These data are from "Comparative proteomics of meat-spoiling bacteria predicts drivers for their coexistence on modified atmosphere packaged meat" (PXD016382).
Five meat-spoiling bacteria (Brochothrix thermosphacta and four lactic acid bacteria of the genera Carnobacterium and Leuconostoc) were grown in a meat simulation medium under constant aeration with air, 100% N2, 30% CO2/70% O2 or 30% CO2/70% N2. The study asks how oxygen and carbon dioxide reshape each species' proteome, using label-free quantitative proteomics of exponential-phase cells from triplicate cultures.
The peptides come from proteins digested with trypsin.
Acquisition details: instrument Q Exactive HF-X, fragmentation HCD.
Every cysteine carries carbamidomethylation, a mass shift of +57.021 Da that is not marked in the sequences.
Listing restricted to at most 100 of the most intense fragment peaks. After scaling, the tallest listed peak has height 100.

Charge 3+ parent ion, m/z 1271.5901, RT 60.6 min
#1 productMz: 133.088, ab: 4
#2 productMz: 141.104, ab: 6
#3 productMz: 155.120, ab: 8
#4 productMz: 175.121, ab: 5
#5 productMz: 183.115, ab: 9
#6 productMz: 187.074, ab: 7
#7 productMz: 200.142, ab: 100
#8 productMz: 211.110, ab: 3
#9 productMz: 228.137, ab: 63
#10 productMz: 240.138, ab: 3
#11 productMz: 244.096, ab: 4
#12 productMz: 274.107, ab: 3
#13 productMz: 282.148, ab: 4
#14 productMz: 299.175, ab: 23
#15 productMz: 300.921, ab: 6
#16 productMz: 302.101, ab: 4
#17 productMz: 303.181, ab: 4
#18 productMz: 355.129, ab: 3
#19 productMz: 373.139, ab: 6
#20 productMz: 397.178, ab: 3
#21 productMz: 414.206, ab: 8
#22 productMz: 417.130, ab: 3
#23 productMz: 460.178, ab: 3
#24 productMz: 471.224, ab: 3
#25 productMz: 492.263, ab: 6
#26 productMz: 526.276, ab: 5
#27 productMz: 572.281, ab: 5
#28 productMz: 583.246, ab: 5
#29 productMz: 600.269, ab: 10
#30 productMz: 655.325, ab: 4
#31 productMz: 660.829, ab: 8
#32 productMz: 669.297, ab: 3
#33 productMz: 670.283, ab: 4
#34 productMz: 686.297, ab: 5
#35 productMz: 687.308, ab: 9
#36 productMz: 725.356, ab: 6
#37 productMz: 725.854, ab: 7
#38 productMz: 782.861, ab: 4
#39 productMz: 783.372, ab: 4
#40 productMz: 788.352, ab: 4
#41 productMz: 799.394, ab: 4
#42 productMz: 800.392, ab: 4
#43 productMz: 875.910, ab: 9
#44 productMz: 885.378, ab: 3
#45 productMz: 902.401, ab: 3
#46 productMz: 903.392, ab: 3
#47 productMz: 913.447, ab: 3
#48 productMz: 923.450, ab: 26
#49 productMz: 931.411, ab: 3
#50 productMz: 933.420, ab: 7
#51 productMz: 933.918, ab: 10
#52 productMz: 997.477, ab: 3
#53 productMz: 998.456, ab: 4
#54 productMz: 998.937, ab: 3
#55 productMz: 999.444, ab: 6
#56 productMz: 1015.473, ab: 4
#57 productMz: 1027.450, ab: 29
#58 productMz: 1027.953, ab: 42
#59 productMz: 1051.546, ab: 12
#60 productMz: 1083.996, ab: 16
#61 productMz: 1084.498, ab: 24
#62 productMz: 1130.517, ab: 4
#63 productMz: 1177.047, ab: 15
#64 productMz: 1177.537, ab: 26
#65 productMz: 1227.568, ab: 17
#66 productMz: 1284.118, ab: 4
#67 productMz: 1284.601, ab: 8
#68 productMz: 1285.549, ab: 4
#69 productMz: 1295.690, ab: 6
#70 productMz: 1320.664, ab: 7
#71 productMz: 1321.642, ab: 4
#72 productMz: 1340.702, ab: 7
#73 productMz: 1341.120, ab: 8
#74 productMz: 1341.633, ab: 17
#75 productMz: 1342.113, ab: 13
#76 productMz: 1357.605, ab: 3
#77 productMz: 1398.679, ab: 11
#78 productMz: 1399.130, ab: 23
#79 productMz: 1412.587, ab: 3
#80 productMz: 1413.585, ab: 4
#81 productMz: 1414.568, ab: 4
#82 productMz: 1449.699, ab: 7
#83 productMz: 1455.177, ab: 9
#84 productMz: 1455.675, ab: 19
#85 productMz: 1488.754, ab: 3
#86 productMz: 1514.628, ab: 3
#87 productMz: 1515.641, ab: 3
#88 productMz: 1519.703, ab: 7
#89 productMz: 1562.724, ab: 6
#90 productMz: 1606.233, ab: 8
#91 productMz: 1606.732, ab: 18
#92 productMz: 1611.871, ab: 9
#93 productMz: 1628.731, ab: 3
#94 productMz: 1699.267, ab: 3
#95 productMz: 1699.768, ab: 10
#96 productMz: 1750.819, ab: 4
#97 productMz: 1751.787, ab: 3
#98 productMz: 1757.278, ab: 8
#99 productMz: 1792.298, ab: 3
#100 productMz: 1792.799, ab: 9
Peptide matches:
#1 NIADGESSQLDNLSW(+15.99)LGMDWDEGPDKPGNYGPYR, 0.75
#2 NIADGESSQLDNLSWLGM(+15.99)DWDEGPDKPGNYGPYR, 0.15
The peaks do not settle the modification site.
Ion assignments, assuming the first:
  175.121 y1
  187.074 AD internal
  200.142 a2
  211.110 b2-17
  228.137 b2
  244.096 ADG internal
  274.107 GES internal
  282.148 b3-17
  299.175 b3
  302.101 DGE internal
  373.139 ADGE internal
  397.178 b4-17
  414.206 b4
  471.224 b5
  492.263 y4
  526.276 y9^2+
  583.246 b6-17
  600.269 b6
  655.325 y5
  660.829 y12^2+
  669.297 b7-18
  670.283 b7-17
  687.308 b7
  725.356 y13^2+
  725.854 y13^2+ M+1
  782.861 y14^2+
  875.910 y15^2+
  885.378 b9-17
  902.401 b9
  923.450 y8
  933.420 y16^2+
  933.918 y16^2+ M+1
  997.477 b10-18
  998.456 b10-17
  998.937 y17^2+
  999.444 y17^2+ M+1
  1015.473 b10
  1027.450 y18^2+
  1027.953 y18^2+ M+1
  1051.546 y9
  1083.996 y19^2+
  1084.498 y19^2+ M+1
  1130.517 b11
  1320.664 y12
  1342.113 y23^2+
  1449.699 y13
  1628.731 b15-18
  1750.819 y15